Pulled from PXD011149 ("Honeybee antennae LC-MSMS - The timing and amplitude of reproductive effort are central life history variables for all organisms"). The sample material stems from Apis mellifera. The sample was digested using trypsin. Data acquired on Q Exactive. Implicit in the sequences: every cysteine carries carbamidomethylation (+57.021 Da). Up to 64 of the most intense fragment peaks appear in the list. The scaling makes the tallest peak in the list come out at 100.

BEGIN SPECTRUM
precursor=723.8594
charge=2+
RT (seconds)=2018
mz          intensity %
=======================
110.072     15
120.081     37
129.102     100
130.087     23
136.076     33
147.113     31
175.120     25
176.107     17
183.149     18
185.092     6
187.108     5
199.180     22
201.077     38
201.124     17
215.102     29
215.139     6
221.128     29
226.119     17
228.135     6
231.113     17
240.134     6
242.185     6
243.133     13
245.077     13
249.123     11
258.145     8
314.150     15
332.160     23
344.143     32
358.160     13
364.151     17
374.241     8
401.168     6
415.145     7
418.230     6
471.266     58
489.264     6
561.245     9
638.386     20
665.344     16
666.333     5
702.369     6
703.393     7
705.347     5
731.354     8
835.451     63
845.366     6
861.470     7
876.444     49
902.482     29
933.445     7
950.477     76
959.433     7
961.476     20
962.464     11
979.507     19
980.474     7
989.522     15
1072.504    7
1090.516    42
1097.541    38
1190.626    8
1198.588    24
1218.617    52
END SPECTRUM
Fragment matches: 175.120 is y1 +R | 471.266 is y4 +PQA | 665.344 is y6 +GH | 835.451 is y8 +LG | 418.230 is y8++ | 950.477 is y9 +D | 1097.541 is y10 +F | 1198.588 is y11 +T | 249.123 is b2 +FT | 705.347 is y7-NH3 | 933.445 is y9-NH3 | 231.113 is b2-H2O | 332.160 is b3-H2O | 221.128 is a2 | 228.135 is LGG internal | 364.151 is TFD internal | 110.072 is H immonium | 120.081 is F immonium
Assignment: FTTFDLGGHPQAR
Confidence: 99%
Bonds covered: 7 of 12
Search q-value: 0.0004
From protein: small monomeric GTPase (409613, A0A7M7GQI6)
Precursor neutral mass: 1445.704 Da
Order not fixed by the main ion series: F1-T2, L6-G7, G8-H9, P10-A12